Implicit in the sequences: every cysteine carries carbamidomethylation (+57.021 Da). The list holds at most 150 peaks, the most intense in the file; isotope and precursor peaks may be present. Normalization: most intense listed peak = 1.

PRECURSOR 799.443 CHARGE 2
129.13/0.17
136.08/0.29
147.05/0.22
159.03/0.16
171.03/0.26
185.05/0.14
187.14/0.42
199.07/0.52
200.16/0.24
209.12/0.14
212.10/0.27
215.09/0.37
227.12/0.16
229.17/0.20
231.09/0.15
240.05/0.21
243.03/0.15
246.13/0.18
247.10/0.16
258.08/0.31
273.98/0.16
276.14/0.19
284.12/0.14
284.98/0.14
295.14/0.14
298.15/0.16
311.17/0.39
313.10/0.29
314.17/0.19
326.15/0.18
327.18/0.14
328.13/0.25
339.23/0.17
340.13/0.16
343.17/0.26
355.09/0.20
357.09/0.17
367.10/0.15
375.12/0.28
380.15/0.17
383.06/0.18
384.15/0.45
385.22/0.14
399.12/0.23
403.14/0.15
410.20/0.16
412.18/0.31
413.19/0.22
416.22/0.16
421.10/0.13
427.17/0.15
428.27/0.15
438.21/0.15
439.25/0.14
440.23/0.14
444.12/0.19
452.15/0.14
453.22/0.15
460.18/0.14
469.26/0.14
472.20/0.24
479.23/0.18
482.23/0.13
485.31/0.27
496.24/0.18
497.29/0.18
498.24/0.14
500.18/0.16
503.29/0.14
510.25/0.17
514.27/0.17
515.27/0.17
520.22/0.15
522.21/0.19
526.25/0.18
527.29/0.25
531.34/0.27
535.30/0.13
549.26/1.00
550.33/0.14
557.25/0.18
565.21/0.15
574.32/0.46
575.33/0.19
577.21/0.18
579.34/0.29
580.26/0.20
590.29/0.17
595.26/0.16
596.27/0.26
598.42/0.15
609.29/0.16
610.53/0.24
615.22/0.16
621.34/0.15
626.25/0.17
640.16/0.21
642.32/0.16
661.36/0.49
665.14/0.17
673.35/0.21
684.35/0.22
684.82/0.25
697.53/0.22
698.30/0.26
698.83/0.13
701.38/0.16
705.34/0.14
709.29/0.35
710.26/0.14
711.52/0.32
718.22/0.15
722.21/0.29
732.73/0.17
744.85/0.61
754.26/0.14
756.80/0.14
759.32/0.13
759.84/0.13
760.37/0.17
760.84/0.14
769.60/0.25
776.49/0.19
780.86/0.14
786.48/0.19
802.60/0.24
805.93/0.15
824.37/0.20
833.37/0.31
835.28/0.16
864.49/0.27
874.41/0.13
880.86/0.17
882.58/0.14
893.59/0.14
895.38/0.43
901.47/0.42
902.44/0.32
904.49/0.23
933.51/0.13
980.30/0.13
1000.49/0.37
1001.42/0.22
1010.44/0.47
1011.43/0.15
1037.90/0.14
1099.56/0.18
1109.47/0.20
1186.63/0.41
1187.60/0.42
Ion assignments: y1 = 147.05, y2 = 276.14, y3 = 375.12, y4 = 503.29, y5 = 574.32, y6 = 673.35, y7 = 786.48, y8 = 901.47, y9 = 1000.49, y10 = 1099.56, y11 = 1186.63, b2 = 199.07, b3 = 313.10, b4 = 412.18, y2-H2O = 258.08, y5-NH3 = 557.25, b3-H2O = 295.14, b5-NH3 = 482.23, a2 = 171.03, a4 = 384.15, y5 iso1 = 575.33, y9 iso1 = 1001.42
Candidates, best first:
1) TPNVSVVDLVAQVEK [99%]
Elemental formula: C70H120N18O24; Theoretical neutral mass: 1596.8723 Da; Matched intensity: 19%; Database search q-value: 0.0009; Source protein: Glyceraldehyde-3-phosphate dehydrogenase (Tery_4030, Q10XH6); Protein's organism: Trichodesmium erythraeum; Order not fixed by the main ion series: T1-P2

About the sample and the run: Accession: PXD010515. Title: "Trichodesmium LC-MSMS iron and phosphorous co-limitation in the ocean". The sample was prepared from Trichodesmium erythraeum IMS101. Experimental condition: strain: IMS101. Proteins were proteolysed with trypsin. Tandem mass spectra were obtained on Orbitrap Fusion. Fragment m/z values are accurate only to about 0.5.